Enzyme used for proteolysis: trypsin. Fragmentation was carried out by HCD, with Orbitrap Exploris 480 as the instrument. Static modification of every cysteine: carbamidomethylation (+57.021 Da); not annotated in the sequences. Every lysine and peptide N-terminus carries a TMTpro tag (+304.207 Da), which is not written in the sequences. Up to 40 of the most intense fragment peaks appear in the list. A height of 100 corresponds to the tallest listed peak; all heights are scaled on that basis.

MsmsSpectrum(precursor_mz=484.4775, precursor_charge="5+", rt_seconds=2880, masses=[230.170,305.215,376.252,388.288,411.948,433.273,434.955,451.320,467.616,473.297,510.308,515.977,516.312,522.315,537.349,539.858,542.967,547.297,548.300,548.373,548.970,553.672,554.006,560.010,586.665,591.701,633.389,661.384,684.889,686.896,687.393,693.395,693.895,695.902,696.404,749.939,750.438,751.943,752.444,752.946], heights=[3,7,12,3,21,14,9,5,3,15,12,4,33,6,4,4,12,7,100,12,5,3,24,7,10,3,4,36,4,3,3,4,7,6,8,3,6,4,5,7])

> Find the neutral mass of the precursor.
M = (m/z − 1.00728) × 5 = 2417.351 Da.

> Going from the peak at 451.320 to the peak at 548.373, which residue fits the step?
Delta = 97.053; match: proline (P) (residue mass 97.053).

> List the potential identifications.
  AGDLLEDS[Phospho]PKRPK (99%)

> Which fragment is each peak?
  305.215 tag ion
  376.252 b1
  411.948 y5³⁺
  433.273 b2
  451.320 y1
  467.616 y6³⁺
  548.300 b3
  548.373 y2
  548.970 y8³⁺
  586.665 y9³⁺
  633.389 a4
  661.384 b4

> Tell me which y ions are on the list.
y1, y2, y5, y6, y8 and y9.

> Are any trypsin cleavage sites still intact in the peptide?
1, on the C-terminal side of K10.